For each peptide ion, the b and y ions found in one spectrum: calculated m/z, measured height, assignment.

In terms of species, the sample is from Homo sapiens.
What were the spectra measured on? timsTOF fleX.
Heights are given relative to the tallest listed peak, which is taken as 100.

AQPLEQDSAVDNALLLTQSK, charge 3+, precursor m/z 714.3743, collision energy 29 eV
463.251 77 y4
539.282 65 b5
551.809 58 y10^2
576.335 80 y5
667.341 23 b6
689.419 53 y6
802.503 25 y7
873.540 57 y8
940.437 65 b9
971.510 100 y18^2
987.583 47 y9
1154.532 58 b11

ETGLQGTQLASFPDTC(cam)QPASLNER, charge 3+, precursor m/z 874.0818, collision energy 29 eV
288.119 24 b3
304.162 28 y2
393.709 52 y7^2
418.204 21 y3
457.738 38 y8^2
529.262 27 b5
531.289 28 y4
537.753 19 y9^2
588.277 29 y10^2
618.321 30 y5
687.331 42 b7
689.358 31 y6
694.317 100 y12^2
767.851 50 y13^2
786.410 76 y7
811.367 34 y14^2
815.389 14 b8
846.886 58 y15^2
903.428 47 y16^2
914.469 56 y8
928.473 24 b9
999.511 32 b10
1046.492 68 y19^2
1074.500 28 y9
1086.543 28 b11
1110.521 26 y20^2
1233.611 33 b12
1290.574 11 y11
1387.627 23 y12
1445.691 25 b14
1546.738 6 b15

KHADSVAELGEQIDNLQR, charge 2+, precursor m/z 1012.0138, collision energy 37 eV
452.225 100 b4
530.305 83 y4
638.326 30 b6
709.363 43 b7
1015.517 38 y8
1314.665 48 y11
1571.802 85 y14